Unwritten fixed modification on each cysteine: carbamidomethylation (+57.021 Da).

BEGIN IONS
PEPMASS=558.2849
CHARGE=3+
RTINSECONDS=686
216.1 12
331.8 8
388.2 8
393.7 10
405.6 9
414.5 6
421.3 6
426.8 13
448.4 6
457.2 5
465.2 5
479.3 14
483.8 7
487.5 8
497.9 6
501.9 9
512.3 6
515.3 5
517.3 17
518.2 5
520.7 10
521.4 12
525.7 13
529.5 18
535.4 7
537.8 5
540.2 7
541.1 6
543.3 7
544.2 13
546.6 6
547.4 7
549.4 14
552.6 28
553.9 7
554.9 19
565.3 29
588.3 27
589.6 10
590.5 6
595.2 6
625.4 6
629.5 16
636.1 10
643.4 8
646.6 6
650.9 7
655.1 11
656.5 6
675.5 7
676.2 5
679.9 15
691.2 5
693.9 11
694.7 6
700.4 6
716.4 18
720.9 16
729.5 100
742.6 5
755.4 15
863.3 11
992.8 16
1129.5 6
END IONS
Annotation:
- 216.1: b2
- 388.2: y3
- 405.6: b7^2+
- 479.3: b8^2+
- 517.3: y4
- 518.2: y4 isotope
- 529.5: y13^3+
- 543.3: b9^2+
- 544.2: b5
- 552.6: precursor-18^3+
- 565.3: y9^2+
- 588.3: y5
- 629.5: y10^2+
- 643.4: b11^2+
- 693.9: y11^2+
- 716.4: y6
- 729.5: y12^2+
- 863.3: y7
- 1129.5: y9
Proposed sequence: SKAEKHEFQAEVNR 0.99
Modified residues: none
Calculated mass: 1671.8329 Da
Mass error: -0.0 ppm
Matched intensity: 48%
Bonds covered: 10 of 13
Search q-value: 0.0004
Protein match: Endoplasmin homolog (enpl-1, Q22235)
Organism: Caenorhabditis elegans
Observed mass: 1671.833 Da
Order not shown by the fragments: H6-E7, V12-R14

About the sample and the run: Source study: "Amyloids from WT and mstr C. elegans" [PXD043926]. In terms of species, the sample is from Caenorhabditis elegans. The peptides result from digestion with trypsin. The peptide ions were fragmented by HCD; the mass spectrometer was Orbitrap Fusion Lumos. Fragment masses are of low resolution, good to about 0.5 m/z.